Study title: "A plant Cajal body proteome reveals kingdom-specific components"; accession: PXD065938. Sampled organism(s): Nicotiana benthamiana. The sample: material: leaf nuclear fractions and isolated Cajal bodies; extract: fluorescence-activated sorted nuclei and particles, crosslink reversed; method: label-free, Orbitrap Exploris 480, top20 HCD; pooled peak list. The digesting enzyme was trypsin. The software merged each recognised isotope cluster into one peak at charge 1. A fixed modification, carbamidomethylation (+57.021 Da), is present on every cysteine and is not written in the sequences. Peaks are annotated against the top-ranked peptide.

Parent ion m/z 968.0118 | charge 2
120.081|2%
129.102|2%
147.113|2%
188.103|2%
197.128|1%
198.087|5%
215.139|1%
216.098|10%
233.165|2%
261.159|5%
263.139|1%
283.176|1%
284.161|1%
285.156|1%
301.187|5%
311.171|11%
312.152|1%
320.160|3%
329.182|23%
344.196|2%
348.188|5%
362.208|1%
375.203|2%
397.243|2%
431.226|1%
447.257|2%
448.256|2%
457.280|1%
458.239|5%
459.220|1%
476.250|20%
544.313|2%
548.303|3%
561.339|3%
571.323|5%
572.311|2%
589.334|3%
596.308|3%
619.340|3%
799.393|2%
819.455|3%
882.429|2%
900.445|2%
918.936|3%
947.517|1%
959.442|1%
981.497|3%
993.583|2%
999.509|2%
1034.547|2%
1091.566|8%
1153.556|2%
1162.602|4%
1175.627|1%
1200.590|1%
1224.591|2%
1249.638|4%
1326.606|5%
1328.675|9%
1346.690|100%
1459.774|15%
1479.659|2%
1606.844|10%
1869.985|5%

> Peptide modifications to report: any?
No, nothing to report.

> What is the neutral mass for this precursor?
Mass (neutral) 1934.009 Da, computed as (m/z − 1.00728) × 2.

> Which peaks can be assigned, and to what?
y1 +K (147.113) | y3 +SN (348.188) | y4 +V (447.257) | y5 +T (548.303) | y6 +A (619.340) | y8 +SL (819.455) | y9 +Q (947.517) | y10 +S (1034.547) | y11 +G (1091.566) | y12 +A (1162.602) | y13 +S (1249.638) | y14 +P (1346.690) | y15 +L (1459.774) | y16 +F (1606.844) | b2 +NT (216.098) | b3 +I (329.182) | b4 +F (476.250) | b5 +L (589.334) | y1-18 (129.102) | y14-18 (1328.675) | b2-18 (198.087) | b3-18 (311.171) | b3-17 (312.152) | b4-18 (458.239) | b4-17 (459.220) | b5-18 (571.323) | b5-17 (572.311) | a2 (188.103) | a3 (301.187) | a4 (448.256) | a5 (561.339) | int(TI-18) (197.128) | int(TI) (215.139) | int(IF-28) (233.165) | int(IF) (261.159) | int(TIF-18) (344.196) | int(TIF) (362.208) | F immonium (120.081)

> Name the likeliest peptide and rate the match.
NTIFLPSAGSQSLATVSNK [secure, 99%]

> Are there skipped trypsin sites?
No missed cleavages.

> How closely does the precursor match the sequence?
Theoretical m/z = 968.0127, thus error = -1.0 ppm.

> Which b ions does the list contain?
b2, b3, b4 and b5.